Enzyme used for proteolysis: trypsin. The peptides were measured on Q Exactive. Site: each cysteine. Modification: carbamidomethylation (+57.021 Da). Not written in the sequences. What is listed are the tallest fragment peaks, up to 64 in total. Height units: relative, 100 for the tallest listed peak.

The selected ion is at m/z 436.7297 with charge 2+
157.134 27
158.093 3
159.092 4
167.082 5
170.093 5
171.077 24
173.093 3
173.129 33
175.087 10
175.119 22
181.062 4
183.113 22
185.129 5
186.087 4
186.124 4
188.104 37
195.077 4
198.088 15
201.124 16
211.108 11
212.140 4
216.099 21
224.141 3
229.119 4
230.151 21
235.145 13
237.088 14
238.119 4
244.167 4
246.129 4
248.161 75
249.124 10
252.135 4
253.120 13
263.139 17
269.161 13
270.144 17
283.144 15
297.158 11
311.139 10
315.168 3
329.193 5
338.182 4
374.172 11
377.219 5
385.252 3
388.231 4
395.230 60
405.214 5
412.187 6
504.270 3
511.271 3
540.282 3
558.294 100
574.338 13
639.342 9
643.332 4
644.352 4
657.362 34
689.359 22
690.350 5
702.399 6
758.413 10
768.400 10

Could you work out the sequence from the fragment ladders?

The precursor ion (m/z 436.7297, charge 2+) has a neutral mass of 871.445 Da.

y series, reading in from the C-terminus, initial value water plus a proton (19.018):
y2 248.161: +229.143 = a gap that fits K + T (order open)
y3 395.230: +147.069 = F
y4 558.294: +163.064 = Y
y5 657.362: +99.068 = V
y6 758.413: +101.051 = T
Step from the final y ion to the whole peptide (MH+): 114.04 = N

b ladder as read from the N-terminus, with a proton (1.007) as the base:
b2 216.099: +215.092 = a gap that fits N + T, or Q + S (order open)
b3 315.168: +99.069 = V

Result: NTVYF[gap 229.143], incomplete where a mass is shown.

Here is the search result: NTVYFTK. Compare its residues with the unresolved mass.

229.143: TK, 229.143 by calculation
Its calculated mass is 871.444 Da, and the precursor gives 871.445.

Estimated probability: 99%
Ion assignments:
248.161 → y(2)
395.230 → y(3)
558.294 → y(4)
657.362 → y(5)
758.413 → y(6)
216.099 → b(2)
315.168 → b(3)
230.151 → y(2)-H2O
377.219 → y(3)-H2O
540.282 → y(4)-H2O
198.088 → b(2)-H2O
297.158 → b(3)-H2O
188.104 → a(2)
173.129 → int(TV-CO)
183.113 → int(TV-H2O)
201.124 → int(TV)
235.145 → int(VY-CO)
249.124 → int(FT)
263.139 → int(VY)
283.144 → int(YF-CO)
311.139 → int(YF)
412.187 → int(YFT)